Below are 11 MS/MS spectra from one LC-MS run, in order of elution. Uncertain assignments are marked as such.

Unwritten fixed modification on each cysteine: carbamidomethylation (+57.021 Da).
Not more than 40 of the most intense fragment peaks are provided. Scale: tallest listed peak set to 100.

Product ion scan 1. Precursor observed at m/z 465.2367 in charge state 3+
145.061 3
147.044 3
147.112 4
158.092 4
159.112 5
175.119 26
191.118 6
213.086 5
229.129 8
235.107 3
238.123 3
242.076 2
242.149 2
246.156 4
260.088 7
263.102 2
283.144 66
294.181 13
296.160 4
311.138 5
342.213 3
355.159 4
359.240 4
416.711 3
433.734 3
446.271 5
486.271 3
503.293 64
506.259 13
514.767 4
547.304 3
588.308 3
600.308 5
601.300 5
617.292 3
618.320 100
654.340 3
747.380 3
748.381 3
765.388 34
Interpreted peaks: 175.119 -> y1; 514.767 -> y10++; 588.308 -> y11++; 158.092 -> y1-NH3; 654.340 -> y6-NH3; 506.259 -> y10-NH3++; 601.300 -> b12-H2O++; 191.118 -> a2
First choice: AFFGQTAPDAGRR
Match confidence: 0.90
Lower-ranked matches: nothing close
Calculated monoisotopic mass: 1392.6898 Da
Probably co-isolated: YFDGSLAR (2+, m/z 464.73): 246.156 -> y2; 311.138 -> b2; 359.240 -> y3; 446.271 -> y4; 503.293 -> y5; 618.320 -> y6; 765.388 -> y7

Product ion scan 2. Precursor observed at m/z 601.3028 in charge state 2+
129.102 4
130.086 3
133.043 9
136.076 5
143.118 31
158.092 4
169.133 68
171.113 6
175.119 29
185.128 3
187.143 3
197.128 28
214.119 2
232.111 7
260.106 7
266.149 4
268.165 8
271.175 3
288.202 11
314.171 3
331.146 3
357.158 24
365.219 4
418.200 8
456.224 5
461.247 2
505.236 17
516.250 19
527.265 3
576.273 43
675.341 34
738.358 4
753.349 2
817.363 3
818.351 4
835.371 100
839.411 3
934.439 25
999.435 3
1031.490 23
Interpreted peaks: 175.119 -> y1; 418.200 -> y4; 505.236 -> y5; 576.273 -> y6; 675.341 -> y7; 835.371 -> y8; 934.439 -> y9; 1031.490 -> y10; 516.250 -> y10++; 171.113 -> b2; 268.165 -> b3; 527.265 -> b5; 158.092 -> y1-NH3; 817.363 -> y8-H2O; 818.351 -> y8-NH3; 143.118 -> a2; 169.133 -> int. PV-CO; 197.128 -> int. PV; 232.111 -> int. VC-CO; 260.106 -> int. VC; 331.146 -> int. CVA; 357.158 -> int. PVC; 456.224 -> int. PVCV; 133.043 -> Imm-C(cam)
First choice: GLPVCVASGADR
Match confidence: 0.99
Lower-ranked matches: nothing close
Calculated monoisotopic mass: 1200.5921 Da

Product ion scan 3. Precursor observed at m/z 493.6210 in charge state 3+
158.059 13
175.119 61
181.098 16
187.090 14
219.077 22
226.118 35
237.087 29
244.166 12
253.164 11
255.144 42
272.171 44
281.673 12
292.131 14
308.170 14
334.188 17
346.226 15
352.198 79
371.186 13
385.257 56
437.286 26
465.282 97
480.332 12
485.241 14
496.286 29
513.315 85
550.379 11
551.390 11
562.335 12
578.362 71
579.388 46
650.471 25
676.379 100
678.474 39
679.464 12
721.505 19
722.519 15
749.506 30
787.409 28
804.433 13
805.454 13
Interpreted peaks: 175.119 -> y1; 272.171 -> y2; 385.257 -> y3; 513.315 -> y4; 676.379 -> y5; 804.433 -> y6; 352.198 -> b3; 465.282 -> b4; 578.362 -> b5; 255.144 -> y2-NH3; 496.286 -> y4-NH3; 787.409 -> y6-NH3; 334.188 -> b3-H2O; 437.286 -> a4; 226.118 -> int. PQ; 292.131 -> int. QY
First choice: LTHILPQYQLPR
Match confidence: 0.99
Lower-ranked matches: nothing close
Calculated monoisotopic mass: 1477.8405 Da

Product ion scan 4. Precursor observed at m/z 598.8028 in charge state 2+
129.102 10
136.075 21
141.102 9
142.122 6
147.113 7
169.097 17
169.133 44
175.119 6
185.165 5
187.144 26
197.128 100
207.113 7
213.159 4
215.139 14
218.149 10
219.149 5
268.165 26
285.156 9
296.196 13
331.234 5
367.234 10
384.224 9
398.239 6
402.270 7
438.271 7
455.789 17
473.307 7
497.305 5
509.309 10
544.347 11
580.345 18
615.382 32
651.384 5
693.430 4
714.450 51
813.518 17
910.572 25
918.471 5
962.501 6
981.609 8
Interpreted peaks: 175.119 -> y1; 962.501 -> y8; 207.113 -> a2; 136.075 -> Imm-Y
First choice: YADSLEIVMR
Match confidence: 0.60
Lower-ranked matches: nothing close

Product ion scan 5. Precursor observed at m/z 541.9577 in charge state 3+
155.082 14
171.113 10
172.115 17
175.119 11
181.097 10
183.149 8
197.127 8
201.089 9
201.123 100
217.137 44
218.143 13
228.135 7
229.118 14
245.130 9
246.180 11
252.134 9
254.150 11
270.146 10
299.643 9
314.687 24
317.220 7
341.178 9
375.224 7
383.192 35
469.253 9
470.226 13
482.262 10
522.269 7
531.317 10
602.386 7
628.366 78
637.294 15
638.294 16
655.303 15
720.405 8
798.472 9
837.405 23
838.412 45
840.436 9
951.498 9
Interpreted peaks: 246.180 -> y2; 375.224 -> y3; 531.317 -> y5; 628.366 -> y6; 314.687 -> y6++; 798.472 -> y8; 229.118 -> b2; 201.123 -> a2; 252.134 -> int. PTA-H2O; 254.150 -> int. PGV; 270.146 -> int. PTA; 383.192 -> int. PGVE; 470.226 -> int. PTAAE; 482.262 -> int. PGVEV
First choice: DIPTAAEQGLPGVEVK
Match confidence: 0.90
Lower-ranked matches: nothing close
Calculated monoisotopic mass: 1622.8516 Da

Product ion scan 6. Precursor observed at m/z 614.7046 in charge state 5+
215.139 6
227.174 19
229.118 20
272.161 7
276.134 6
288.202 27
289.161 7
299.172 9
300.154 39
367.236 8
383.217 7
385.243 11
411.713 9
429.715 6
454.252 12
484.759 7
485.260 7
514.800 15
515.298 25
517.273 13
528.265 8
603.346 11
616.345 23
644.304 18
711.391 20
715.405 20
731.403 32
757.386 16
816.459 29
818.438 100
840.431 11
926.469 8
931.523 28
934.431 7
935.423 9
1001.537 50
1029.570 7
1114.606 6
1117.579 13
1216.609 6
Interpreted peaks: 383.217 -> y3; 454.252 -> y4; 711.391 -> y7; 840.431 -> y8; 528.265 -> y11++; 644.304 -> b6; 757.386 -> b7; 926.469 -> b17++; 411.713 -> y8-H2O++
First choice: LSDRGDLPVVYHWAAGNYSGAEGSLAHAR
Match confidence: 0.90
Lower-ranked matches: nothing close
Calculated monoisotopic mass: 3068.4853 Da
Probably co-isolated: ILGQTVVVENR (2+, m/z 614.36): 227.174 -> b2; 289.161 -> y2; 517.273 -> y4; 616.345 -> y5; 816.459 -> y7; 1001.537 -> y9

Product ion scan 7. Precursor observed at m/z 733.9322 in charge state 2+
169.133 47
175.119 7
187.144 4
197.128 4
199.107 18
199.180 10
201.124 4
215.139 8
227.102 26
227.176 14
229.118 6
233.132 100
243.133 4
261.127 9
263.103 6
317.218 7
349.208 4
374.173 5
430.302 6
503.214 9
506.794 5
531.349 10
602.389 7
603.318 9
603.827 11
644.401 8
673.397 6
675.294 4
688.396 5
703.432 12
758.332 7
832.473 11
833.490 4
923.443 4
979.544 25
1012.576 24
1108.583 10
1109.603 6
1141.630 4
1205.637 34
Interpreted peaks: 175.119 -> y1; 688.396 -> y6; 1012.576 -> y10; 506.794 -> y10++; 1141.630 -> y11; 227.176 -> b2; 199.180 -> a2
First choice: LLVEPGVAGLEITR
Match confidence: 0.90
Lower-ranked matches: nothing close
Calculated monoisotopic mass: 1465.8504 Da
Probably co-isolated: M[Oxidation]LPEFETATLGLK (2+, m/z 733.38): 261.127 -> b2; 317.218 -> y3; 430.302 -> y4; 531.349 -> y5; 602.389 -> y6; 703.432 -> y7; 832.473 -> y8; 979.544 -> y9; 1108.583 -> y10; 1205.637 -> y11

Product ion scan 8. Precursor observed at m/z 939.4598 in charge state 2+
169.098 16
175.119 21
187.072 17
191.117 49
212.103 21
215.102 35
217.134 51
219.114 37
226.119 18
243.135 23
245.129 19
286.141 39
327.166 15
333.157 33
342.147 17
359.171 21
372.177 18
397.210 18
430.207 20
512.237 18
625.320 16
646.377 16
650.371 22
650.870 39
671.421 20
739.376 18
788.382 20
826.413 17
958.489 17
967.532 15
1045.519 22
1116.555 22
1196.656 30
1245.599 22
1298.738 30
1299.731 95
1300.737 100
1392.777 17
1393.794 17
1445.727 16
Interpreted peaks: 397.210 -> y3; 512.237 -> y4; 625.320 -> y5; 788.382 -> y6; 958.489 -> y8; 1045.519 -> y9; 1116.555 -> y10; 1245.599 -> y11; 1445.727 -> y13; 215.102 -> b2; 286.141 -> b3
First choice: VDAFSLEASGLYLDYSK
Match confidence: 0.99
Lower-ranked matches: nothing close
Calculated monoisotopic mass: 1876.9095 Da

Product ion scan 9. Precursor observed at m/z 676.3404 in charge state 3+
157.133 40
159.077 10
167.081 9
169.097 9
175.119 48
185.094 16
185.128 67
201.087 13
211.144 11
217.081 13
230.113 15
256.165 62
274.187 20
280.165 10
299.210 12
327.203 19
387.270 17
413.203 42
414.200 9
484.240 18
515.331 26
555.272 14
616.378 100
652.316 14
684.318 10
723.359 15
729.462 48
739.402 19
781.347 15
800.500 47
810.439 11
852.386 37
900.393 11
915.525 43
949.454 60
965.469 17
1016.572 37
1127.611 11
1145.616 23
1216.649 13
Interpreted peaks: 175.119 -> y1; 723.359 -> y6; 949.454 -> y8; 781.347 -> b8; 852.386 -> b9; 965.469 -> b10
First choice: HAGGESLEALLPEAFAVCR
Match confidence: 0.90
Lower-ranked matches: nothing close
Calculated monoisotopic mass: 2025.9942 Da
Probably co-isolated: IAAAPSLDAAETDAITQLVR (3+, m/z 676.03): 185.128 -> b2; 256.165 -> b3; 274.187 -> y2; 327.203 -> b4; 387.270 -> y3; 515.331 -> y4; 616.378 -> y5; 729.462 -> y6; 739.402 -> b8; 800.500 -> y7; 810.439 -> b9; 915.525 -> y8; 1016.572 -> y9; 1145.616 -> y10; 1216.649 -> y11

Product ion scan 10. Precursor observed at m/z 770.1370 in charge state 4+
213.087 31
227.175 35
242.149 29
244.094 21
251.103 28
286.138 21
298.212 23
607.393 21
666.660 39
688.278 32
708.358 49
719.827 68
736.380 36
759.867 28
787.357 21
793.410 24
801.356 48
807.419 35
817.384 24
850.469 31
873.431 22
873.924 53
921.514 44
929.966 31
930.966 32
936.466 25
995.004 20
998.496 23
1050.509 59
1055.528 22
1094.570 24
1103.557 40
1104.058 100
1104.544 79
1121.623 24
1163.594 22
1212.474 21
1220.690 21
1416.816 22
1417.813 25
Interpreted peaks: 607.393 -> y5; 850.469 -> y8; 921.514 -> y9; 1121.623 -> y11; 1220.690 -> y12; 1416.816 -> y14; 1417.813 -> y14 isotope
First choice: LSVQECLEAVDECGAPVVSIAGGEPLLHK
Match confidence: 0.60
Lower-ranked matches: nothing close

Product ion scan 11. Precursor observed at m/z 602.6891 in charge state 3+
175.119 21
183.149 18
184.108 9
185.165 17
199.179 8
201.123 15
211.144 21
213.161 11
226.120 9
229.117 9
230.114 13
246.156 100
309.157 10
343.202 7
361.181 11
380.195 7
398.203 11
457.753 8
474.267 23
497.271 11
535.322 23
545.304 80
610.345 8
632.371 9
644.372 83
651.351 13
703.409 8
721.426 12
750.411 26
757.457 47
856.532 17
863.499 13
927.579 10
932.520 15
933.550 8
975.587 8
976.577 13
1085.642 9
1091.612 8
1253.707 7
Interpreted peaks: 175.119 -> y1; 246.156 -> y2; 361.181 -> y3; 474.267 -> y4; 545.304 -> y5; 644.372 -> y6; 757.457 -> y7; 856.532 -> y8; 1085.642 -> y11; 1253.707 -> y13; 230.114 -> b3; 721.426 -> b8; 309.157 -> b4-H2O; 535.322 -> b6-H2O; 632.371 -> b7-H2O; 703.409 -> b8-H2O; 932.520 -> b11-H2O; 183.149 -> int. PL-CO; 185.165 -> int. VL-CO; 211.144 -> int. PL; 213.161 -> int. VL; 226.120 -> int. PAG; 398.203 -> int. PAGTA; 497.271 -> int. PAGTAV
First choice: AGTPLLPAGTAVLVALDAR
Match confidence: 0.99
Lower-ranked matches: nothing close
Calculated monoisotopic mass: 1805.0411 Da
Probably co-isolated: IDLLVDFLTR (2+, m/z 602.85): 229.117 -> b2; 750.411 -> y6; 863.499 -> y7; 976.577 -> y8; 1091.612 -> y9

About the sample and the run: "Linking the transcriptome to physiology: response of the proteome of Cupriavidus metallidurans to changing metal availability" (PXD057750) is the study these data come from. Organism: Cupriavidus metallidurans CH34. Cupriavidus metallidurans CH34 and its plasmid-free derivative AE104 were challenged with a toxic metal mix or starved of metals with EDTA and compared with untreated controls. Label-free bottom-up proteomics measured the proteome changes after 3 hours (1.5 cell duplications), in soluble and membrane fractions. The digesting enzyme was trypsin. Recorded with HCD fragmentation (instrument: Orbitrap Exploris 480).